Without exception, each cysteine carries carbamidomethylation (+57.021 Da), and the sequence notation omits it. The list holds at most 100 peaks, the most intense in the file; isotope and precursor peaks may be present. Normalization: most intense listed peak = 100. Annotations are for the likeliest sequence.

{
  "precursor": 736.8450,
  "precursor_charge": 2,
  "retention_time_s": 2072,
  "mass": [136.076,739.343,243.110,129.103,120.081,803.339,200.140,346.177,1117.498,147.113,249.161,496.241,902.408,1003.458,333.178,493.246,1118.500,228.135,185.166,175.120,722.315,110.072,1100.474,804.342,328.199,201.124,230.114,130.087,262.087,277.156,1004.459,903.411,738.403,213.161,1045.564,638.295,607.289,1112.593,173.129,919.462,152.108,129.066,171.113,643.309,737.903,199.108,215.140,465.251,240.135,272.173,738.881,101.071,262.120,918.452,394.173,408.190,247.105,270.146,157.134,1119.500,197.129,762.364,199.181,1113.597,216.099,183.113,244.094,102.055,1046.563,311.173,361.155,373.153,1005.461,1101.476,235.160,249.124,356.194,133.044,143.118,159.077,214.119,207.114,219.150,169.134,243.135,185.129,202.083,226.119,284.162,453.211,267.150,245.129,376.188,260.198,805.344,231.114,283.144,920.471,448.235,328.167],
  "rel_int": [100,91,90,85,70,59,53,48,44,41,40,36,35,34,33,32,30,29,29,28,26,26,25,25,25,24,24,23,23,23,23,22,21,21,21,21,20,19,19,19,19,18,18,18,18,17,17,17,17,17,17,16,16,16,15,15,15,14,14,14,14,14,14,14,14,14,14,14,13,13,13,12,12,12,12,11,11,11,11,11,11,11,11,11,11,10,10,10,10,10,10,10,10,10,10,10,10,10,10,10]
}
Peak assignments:
147.113 → y1 +K
333.178 → y3 +GE
496.241 → y4 +Y
643.309 → y5 +F
803.339 → y6 +C
902.408 → y7 +V
1003.458 → y8 +T
1117.498 → y9 +N
129.066 → b2 +AG
243.110 → b3 +N
356.194 → b4 +L
129.103 → y1-18
130.087 → y1-17
1100.474 → y9-17
607.289 → y10-17(2+)
453.211 → b5-17
101.071 → a2
328.199 → a4
361.155 → internal-TVC
102.055 → E immonium
120.081 → F immonium
133.044 → C(cam) immonium
136.076 → Y immonium
804.342 → y6 13C
805.344 → y6 13C2
903.411 → y7 13C
1004.459 → y8 13C
1005.461 → y8 13C2
1101.476 → y9-17 13C
1118.500 → y9 13C
1119.500 → y9 13C2
Potential peptides:
* AGNLNTVCFYGEK (prob. 0.99)
Mods: only the fixed ones
Elemental formula: C64H97N17O21S
Calculated mass: 1471.6766 Da
Precursor mass error: -0.8 ppm
Explained intensity: 44%

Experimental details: Experimental condition: organism: mouse cecal microbiota; treatment: 100% U-13C glucose labelling; medium: deoxygenated M9 medium with 0.3 g/L sodium thioglycolate; setting: anaerobic incubation. The proteins underwent trypsin digestion. Spectra were acquired by HCD fragmentation; the instrument was Orbitrap Fusion Lumos.